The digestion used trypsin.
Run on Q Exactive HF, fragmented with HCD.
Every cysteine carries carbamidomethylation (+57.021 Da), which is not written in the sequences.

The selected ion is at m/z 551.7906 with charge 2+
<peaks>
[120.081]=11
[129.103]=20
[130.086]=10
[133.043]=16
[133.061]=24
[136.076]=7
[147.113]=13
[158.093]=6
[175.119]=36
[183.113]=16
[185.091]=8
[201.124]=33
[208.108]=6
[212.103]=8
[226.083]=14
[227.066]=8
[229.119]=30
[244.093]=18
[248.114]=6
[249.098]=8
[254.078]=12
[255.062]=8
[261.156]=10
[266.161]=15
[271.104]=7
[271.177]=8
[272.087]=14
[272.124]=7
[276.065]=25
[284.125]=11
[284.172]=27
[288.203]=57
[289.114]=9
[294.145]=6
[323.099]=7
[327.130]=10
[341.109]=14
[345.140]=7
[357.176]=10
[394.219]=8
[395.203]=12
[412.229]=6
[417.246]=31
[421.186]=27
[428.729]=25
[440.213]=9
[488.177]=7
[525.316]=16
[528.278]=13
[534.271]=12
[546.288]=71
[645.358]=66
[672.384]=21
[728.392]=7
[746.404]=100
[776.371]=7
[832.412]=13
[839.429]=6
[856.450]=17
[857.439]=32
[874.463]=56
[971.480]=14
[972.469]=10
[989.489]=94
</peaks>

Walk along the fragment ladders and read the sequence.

The precursor sits at m/z 551.7906 with charge 2+, so the neutral mass is 1101.567 Da.

y series, reading in from the C-terminus, initial value water plus a proton (19.018):
y1 175.119: +156.101 = R
y2 288.203: +113.084 = L/I
y3 417.246: +129.043 = E
y4 546.288: +129.042 = E
y5 645.358: +99.070 = V
y6 746.404: +101.046 = T
y7 874.463: +128.059 = Q
y8 989.489: +115.026 = D
Last y ion to whole peptide (MH+): 113.08 = L/I

b ladder from the N-terminus, baseline proton = 1.007:
b2 229.119: +228.112 = a mass that would fit D + L/I, or E + V, or M + P
b3 357.176: +128.057 = Q

The sequence assigned to this spectrum is IDQTVEELR, and its computed mass is 1101.567 Da. Note that the steps do not separate L from I.

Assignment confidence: almost certain, 99%
Fragment assignments:
746.404 y(6)
989.489 y(8)
546.288 y(4)
645.358 y(5)
288.203 y(2)
874.463 y(7)
175.119 y(1)
201.124 a(2)
857.439 y(7)-NH3
417.246 y(3)
229.119 b(2)
428.729 y(7)-H2O++
244.093 internal-DQ
856.450 y(7)-H2O
971.480 y(8)-H2O
528.278 y(4)-H2O
972.469 y(8)-NH3
327.130 internal-DQT-H2O
357.176 b(3)
440.213 b(4)-H2O
271.177 y(2)-NH3
345.140 internal-DQT
728.392 y(6)-H2O
158.093 y(1)-NH3